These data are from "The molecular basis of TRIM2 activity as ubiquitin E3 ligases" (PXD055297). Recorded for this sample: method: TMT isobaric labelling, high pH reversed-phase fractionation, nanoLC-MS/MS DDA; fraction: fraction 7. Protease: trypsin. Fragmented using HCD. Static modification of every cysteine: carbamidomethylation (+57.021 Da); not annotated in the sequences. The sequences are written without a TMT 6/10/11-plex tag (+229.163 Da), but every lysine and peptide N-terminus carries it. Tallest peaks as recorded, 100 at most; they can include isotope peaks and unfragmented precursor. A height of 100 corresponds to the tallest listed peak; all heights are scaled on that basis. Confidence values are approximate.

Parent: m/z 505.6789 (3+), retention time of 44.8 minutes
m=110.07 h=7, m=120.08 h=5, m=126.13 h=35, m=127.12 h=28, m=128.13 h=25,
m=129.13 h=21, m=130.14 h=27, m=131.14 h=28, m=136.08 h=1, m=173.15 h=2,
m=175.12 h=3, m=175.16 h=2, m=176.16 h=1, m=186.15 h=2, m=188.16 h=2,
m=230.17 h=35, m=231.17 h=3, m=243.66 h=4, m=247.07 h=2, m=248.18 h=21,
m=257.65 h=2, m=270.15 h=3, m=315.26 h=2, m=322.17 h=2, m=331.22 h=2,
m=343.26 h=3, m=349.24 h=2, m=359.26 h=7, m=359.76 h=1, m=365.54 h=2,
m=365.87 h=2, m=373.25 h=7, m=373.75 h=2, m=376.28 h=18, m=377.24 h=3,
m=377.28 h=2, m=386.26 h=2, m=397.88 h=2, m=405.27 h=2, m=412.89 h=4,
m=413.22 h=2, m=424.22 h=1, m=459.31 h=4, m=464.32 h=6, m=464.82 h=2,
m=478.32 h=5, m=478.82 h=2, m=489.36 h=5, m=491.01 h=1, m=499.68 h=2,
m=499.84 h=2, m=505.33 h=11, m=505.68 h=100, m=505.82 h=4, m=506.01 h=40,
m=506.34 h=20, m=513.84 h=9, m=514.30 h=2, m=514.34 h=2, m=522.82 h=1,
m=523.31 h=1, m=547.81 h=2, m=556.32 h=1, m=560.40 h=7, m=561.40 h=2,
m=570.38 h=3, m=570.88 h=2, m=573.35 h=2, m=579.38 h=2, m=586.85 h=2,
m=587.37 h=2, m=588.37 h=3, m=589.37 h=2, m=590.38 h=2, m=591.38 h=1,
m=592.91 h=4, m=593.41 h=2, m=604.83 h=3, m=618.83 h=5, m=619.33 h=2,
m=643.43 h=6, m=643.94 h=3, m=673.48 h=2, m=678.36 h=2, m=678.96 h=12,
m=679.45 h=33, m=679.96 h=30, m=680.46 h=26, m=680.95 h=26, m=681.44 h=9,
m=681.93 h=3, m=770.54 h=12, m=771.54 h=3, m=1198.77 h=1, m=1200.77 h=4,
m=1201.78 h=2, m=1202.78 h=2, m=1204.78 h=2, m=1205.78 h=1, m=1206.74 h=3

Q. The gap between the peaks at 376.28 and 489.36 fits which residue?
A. Spacing 113.08 -> leucine or isoleucine (L/I), residue mass 113.08.

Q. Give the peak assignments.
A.
376.28: y_1
489.36: y_2
560.40: y_3
673.48: y_4
770.54: y_5
592.91: y_7^2
331.22: b_1
373.25: b_3^2
478.32: b_5^2
513.84: b_6^2
570.38: b_7^2
499.68: p-18^3
505.68: p^3
230.17: whole tag
126.13: reporter
127.12: reporter
128.13: reporter
129.13: reporter
130.14: reporter
131.14: reporter
231.17: whole tag iso1
373.75: b_3^2 iso1
377.28: y_1 iso1
478.82: b_5^2 iso1
506.01: p^3 iso1
514.34: b_6^2 iso1
561.40: y_3 iso1
570.88: b_7^2 iso1
593.41: y_7^2 iso1
771.54: y_5 iso1

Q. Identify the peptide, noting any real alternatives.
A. TGKPIAIK (prob. 0.99)

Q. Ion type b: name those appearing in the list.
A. b1, b3, b5, b6 and b7.

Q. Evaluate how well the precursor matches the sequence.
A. Against the calculated m/z of 505.6794, the error is -1.0 ppm.

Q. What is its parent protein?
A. Cold shock domain-containing protein E1 (Csde1, Q91W50, Mus musculus), residues 79 to 86.

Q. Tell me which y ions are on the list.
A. y1, y2, y3, y4, y5 and y7.